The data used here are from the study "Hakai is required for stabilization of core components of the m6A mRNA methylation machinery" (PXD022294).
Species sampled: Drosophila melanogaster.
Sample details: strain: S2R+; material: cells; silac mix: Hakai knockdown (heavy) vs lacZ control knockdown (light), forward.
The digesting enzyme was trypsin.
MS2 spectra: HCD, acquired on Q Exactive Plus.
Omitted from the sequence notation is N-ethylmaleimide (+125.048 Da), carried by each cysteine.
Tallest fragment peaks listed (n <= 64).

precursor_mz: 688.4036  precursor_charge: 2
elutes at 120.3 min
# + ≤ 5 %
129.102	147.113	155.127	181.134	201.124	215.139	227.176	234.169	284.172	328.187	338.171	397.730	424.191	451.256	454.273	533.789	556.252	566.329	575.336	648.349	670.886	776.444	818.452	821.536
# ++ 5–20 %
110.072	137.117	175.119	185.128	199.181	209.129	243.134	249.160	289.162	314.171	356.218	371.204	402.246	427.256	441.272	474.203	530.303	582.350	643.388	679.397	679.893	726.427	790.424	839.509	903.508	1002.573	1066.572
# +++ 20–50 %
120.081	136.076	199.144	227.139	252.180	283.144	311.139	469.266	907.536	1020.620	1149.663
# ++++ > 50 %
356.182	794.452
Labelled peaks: y1 +K at 147.113 | y2 +H at 284.172 | y3 +S at 371.204 | y7 at 794.452 | y7²⁺ at 397.730 | y8 +L at 907.536 | y8²⁺ at 454.273 | y9 +I at 1020.620 | y10 +E at 1149.663 | y10²⁺ at 575.336 | b2 +(+42.01)-AL at 227.139 | b3 +E at 356.182 | b4 +I at 469.266 | b5 +L at 582.350 | b6 +P at 679.397 | y1-H2O at 129.102 | y5-NH3 at 566.329 | y7-H2O at 776.444 | b2-H2O at 209.129 | b3-H2O at 338.171 | b4-H2O at 451.256 | a2 at 199.144 | a3 at 328.187 | a4 at 441.272 | prec-NH3²⁺ at 679.893 | internal-IL-CO at 199.181 | internal-LE-CO at 215.139 | internal-IL at 227.176 | internal-LE at 243.134 | internal-LEI at 356.218 | internal-PNLVSH at 648.349 | immonium H at 110.072
Match: (+42.01)-ALEILPNLVSHK, favoured, 80%; alternatively something unlisted, outside chance, 20%